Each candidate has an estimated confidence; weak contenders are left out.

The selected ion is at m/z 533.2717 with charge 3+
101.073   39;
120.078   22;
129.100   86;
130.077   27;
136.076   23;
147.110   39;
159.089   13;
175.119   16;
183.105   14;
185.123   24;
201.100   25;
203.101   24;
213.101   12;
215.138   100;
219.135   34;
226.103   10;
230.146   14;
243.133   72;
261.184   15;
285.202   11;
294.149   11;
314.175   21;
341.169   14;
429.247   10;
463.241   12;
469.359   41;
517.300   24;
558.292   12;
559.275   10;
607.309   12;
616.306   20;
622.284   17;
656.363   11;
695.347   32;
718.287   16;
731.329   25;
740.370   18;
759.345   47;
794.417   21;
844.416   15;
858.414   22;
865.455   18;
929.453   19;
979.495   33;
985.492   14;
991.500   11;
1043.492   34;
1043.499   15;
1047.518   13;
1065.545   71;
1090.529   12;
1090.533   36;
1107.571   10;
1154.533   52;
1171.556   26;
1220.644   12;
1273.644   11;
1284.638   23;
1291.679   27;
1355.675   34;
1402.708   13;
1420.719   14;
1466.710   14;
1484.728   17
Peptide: IEALQNAVHEQAM[+15.9949]K
Match probability: 0.99
Modified residues: oxidation on M13; Monoisotopic mass: 1596.7930 Da; Mass error: +0.2 ppm; Bonds covered: 10 of 13; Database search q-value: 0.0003
Peak labels: a2+ at 215.14, b2+ at 243.13, y10-NH3+ at 1154.53, y6+ at 759.35, y12+ at 1355.68, y9+ at 1043.49, y9-CH4SO+ at 979.50, y6-CH4SO+ at 695.35, y12-CH4SO+ at 1291.68, y10+ at 1171.56, y11+ at 1284.64, y7+ at 858.41, y7-CH4SO+ at 794.42, b3+ at 314.18, y8+ at 929.45, y8-CH4SO+ at 865.46, y13+ at 1484.73, y5+ at 622.28, y13-H2O+ at 1466.71, y13-CH4SO+ at 1420.72, y5-CH4SO+ at 558.29, y11-CH4SO+ at 1220.64, y2+ at 294.15, y4-CH4SO+ at 429.25

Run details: Cleaved with trypsin.